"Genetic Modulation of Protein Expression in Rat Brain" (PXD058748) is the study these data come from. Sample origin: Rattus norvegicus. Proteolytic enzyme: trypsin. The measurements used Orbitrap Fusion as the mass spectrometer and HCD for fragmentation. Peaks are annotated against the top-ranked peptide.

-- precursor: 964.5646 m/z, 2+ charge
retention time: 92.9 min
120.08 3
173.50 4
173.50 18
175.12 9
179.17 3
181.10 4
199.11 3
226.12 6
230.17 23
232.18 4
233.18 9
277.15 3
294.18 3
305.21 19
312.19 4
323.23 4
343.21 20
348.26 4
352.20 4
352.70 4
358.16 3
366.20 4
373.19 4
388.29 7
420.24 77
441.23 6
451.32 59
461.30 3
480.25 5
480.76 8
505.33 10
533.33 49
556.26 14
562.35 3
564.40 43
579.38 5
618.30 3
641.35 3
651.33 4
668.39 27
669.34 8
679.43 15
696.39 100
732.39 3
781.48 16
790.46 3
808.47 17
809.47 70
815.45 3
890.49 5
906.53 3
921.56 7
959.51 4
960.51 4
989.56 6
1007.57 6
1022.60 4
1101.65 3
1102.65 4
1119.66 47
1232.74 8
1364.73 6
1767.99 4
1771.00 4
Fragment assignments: [(451.32, "y1"), (564.40, "y2"), (679.43, "y3"), (808.47, "y4"), (921.56, "y5"), (1022.60, "y6"), (1119.66, "y7"), (1232.74, "y8"), (420.24, "b1"), (533.33, "b2"), (696.39, "b3"), (809.47, "b4"), (906.53, "b5"), (1007.57, "b6"), (1364.73, "b9"), (790.46, "y4-H2O"), (1101.65, "y7-H2O"), (989.56, "b6-H2O"), (1102.65, "b7-H2O"), (505.33, "a2"), (668.39, "a3"), (781.48, "a4"), (181.10, "internal PT-H2O"), (199.11, "internal PT"), (277.15, "internal LY"), (294.18, "internal LPT-H2O"), (312.19, "internal LPT"), (358.16, "internal IED"), (441.23, "internal PTIE"), (556.26, "internal PTIED"), (669.34, "internal PTIEDI"), (305.21, "tag ion")]
ID: (tmtpro)-DLYLPTIEDIK(tmtpro)
Estimated probability: 0.99
Mods: a TMTpro tag on the N-terminus and a TMTpro tag on K11 | Calculated monoisotopic mass: 1927.1163 Da | Explained intensity: 77% | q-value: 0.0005 | Organism: Rattus norvegicus